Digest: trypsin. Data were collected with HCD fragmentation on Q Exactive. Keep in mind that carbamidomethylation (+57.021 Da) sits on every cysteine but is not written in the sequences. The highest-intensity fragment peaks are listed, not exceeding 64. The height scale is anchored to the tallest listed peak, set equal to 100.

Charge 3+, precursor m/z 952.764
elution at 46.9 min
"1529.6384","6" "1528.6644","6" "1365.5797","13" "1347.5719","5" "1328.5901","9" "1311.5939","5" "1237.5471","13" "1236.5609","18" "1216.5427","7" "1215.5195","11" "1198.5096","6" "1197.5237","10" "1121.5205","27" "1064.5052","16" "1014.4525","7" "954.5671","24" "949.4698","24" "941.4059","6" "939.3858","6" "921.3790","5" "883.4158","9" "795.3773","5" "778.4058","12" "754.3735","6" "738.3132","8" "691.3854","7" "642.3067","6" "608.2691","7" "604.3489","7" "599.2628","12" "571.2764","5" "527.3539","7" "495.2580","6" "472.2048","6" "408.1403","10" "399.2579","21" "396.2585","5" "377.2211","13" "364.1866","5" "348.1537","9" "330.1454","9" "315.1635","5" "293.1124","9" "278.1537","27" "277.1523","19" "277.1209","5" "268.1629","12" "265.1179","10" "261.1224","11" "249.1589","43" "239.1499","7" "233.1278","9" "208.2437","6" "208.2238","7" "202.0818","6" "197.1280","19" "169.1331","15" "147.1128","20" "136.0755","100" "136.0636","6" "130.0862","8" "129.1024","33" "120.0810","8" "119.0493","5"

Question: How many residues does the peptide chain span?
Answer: It contains 25 residues.

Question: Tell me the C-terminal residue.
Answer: K (lysine).

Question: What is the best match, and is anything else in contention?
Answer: LYSDKFEMNSLYEDGN[Deamidated]GNSSNLVMK (98%)

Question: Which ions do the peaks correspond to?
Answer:
147.11 y1 +K
278.15 y2 +M
377.22 y3 +V
604.35 y5 +NL
691.39 y6 +S
778.41 y7 +S
949.47 y9 +GN
1064.51 y10 +N[Deamidated]
1121.52 y11 +G
1236.56 y12 +D
1365.58 y13 +E
1528.66 y14 +Y
277.15 b2 +LY
364.19 b3 +S
754.37 b6 +DKF
883.42 b7 +E
1014.45 b8 +M
1215.52 b10 +NS
608.27 b10²⁺
129.10 y1-H2O
130.09 y1-NH3
261.12 y2-NH3
1347.57 y13-H2O
1197.52 b10-H2O
1198.51 b10-NH3
599.26 b10-H2O²⁺
1311.59 b11-NH3
249.16 a2
202.08 internal NS
265.12 internal YE-CO
293.11 internal YE
315.16 internal NSL
408.14 internal YED
120.08 Imm-F
136.08 Imm-Y

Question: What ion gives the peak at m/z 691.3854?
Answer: The peak at m/z 691.3854 comes from y6, that is, the last 6 residues (SNLVMK), charge 1+.

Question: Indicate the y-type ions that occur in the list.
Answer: y1, y2, y3, y5, y6, y7, y9, y10, y11, y12, y13 and y14.

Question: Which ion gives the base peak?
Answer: You are looking at Imm-Y at m/z 136.0755, which corresponds to the immonium ion of tyrosine.

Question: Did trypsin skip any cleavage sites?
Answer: The enzyme failed to cut after K5, giving a count of 1.